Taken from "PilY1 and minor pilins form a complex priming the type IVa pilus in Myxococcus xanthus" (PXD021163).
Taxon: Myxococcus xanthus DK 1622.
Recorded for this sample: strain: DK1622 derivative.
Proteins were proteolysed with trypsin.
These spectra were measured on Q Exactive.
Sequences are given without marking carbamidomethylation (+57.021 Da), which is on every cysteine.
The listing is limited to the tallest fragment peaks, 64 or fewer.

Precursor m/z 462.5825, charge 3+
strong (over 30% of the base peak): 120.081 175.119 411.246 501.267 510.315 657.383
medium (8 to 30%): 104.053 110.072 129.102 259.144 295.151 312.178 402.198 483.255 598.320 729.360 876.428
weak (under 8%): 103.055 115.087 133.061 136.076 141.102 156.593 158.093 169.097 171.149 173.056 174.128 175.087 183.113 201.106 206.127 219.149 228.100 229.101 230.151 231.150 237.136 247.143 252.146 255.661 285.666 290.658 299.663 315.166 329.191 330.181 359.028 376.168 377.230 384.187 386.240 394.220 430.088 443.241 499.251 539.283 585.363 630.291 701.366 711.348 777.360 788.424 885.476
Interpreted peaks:
| m/z | ion |
|---|---|
| 120.081 | imm(F) |
| 411.246 | y3 |
| 510.315 | y4 |
| 175.119 | y1 |
| 657.383 | y5 |
| 501.267 | b5 |
| 312.178 | y2 |
| 729.360 | b7 |
| 483.255 | b5-H2O |
| 104.053 | imm(M) |
| 598.320 | b6 |
| 402.198 | b4 |
| 876.428 | b8 |
| 110.072 | imm(H) |
| 295.151 | y2-NH3 |
| 206.127 | y3(2+) |
| 219.149 | int. FV-CO |
| 299.663 | b6(2+) |
| 885.476 | y7 |
| 255.661 | y4(2+) |
| 788.424 | y6 |
| 443.241 | y7(2+) |
| 237.136 | int. VH |
| 711.348 | b7-H2O |
| 156.593 | y2(2+) |
| 201.106 | int. PM-CO |
| 384.187 | b4-H2O |
| 329.191 | y5(2+) |
| 394.220 | y3-NH3 |
| 229.101 | int. PM |
| 290.658 | b6-H2O(2+) |
| 158.093 | y1-NH3 |
| 701.366 | a7 |
| 386.240 | int. GTKV |
| 376.168 | int. PMF |
| 247.143 | int. FV |
| 230.151 | int. TK |
| 173.056 | b2 |
Interpretation: DGTKVPMFVVHR (prob. 0.99)
Modifications: none
Molecular formula: C62H100N18O16S
Precursor error: -2.1 ppm
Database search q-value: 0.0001
Measured neutral mass: 1384.726 Da
Residues the ladder does not order: D1-G2, T3-K4